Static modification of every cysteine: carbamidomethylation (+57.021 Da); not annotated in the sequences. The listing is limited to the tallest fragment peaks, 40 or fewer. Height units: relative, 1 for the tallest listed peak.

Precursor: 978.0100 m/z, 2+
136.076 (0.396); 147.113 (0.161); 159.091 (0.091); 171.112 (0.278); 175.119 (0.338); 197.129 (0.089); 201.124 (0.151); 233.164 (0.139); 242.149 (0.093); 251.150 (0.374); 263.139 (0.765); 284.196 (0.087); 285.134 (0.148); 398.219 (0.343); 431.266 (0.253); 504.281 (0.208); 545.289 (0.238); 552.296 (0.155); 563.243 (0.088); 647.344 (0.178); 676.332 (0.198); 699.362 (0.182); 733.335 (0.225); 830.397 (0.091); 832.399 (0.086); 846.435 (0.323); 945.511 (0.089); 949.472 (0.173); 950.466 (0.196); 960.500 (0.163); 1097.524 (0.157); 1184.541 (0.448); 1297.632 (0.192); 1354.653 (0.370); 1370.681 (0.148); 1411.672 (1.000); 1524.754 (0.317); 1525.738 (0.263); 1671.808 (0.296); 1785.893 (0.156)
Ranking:
- [Acetyl]-KLFIGGLSFETTDESLR [0.99]
Modifications: acetylation on the N-terminus
Calculated monoisotopic mass: 1954.0048 Da
Intensity explained: 42%
Assignments:
171.11 → b1
175.12 → y1
201.12 → internal LS
284.20 → b2
431.27 → b3
504.28 → y4
1097.52 → y9
1184.54 → y10
1297.63 → y11
1354.65 → y12
1411.67 → y13
1524.75 → y14
1671.81 → y15

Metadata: Sample organism: Homo sapiens. The sample: strain: OVISE; material: cultured cells; genotype: ARID1A mutant with tet-inducible wild-type ARID1A; treatment: doxycycline (ARID1A induction); dose: 1 µg/ml; time: 96 h; medium: RPMI 1640 with 10% fetal calf serum. Peptides were produced with trypsin as the protease. Tandem mass spectra were obtained by HCD.